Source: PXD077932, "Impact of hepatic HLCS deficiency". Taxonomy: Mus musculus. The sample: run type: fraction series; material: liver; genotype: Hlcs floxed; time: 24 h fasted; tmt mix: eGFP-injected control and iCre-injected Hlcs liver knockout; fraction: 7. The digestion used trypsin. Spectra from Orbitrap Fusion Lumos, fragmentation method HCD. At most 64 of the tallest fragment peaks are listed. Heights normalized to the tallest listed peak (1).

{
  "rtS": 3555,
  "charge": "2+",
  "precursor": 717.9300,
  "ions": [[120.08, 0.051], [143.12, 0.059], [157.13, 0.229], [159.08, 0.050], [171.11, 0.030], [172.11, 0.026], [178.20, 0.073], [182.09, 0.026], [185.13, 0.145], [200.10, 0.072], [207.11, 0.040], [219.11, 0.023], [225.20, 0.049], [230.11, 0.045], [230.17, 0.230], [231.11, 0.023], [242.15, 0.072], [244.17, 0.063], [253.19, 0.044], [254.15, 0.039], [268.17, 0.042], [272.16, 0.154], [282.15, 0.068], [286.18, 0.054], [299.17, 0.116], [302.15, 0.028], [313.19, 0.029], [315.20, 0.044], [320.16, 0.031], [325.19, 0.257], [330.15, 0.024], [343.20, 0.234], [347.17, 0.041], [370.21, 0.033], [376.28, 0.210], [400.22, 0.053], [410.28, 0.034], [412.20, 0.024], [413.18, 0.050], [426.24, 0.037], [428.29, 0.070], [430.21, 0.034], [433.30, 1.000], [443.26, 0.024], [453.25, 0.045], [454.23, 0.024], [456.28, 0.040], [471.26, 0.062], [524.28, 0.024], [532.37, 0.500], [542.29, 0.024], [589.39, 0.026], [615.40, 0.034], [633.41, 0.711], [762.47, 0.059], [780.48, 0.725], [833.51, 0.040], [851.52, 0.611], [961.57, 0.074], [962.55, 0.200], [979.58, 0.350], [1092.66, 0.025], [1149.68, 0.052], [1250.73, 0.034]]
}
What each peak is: 376.28 y1; 433.30 y2; 532.37 y3; 633.41 y4; 780.48 y5; 851.52 y6; 979.58 y7; 1092.66 y8; 1149.68 y9; 1250.73 y10; 185.13 b2; 286.18 b3; 343.20 b4; 456.28 b5; 615.40 y4-H2O; 762.47 y5-H2O; 833.51 y6-H2O; 961.57 y7-H2O; 962.55 y7-NH3; 268.17 b3-H2O; 325.19 b4-H2O; 157.13 a2; 315.20 a4; 428.29 a5; 143.12 GI-CO internal; 159.08 TG internal; 171.11 GI internal; 172.11 QA-CO internal; 200.10 QA internal; 219.11 AF internal; 242.15 IQ internal; 254.15 ITG-H2O internal; 272.16 ITG internal; 299.17 GIQ internal; 302.15 AFT-H2O internal; 313.19 IQA internal; 320.16 AFT internal; 347.17 QAF internal; 370.21 GIQA internal; 400.22 TGIQ internal; 120.08 immonium F; 230.17 cleaved tag
ID: AITGIQAFTVGK[TMT6plex]
Reliability: near certain, 99%
Modified residues: a TMT 6/10/11-plex tag on K12
Molecular formula: C63[13C]4H112N15[15N]O18
Monoisotopic mass: 1433.8445 Da
Matched intensity: 89%
Backbone bonds with an ion: 10 of 11
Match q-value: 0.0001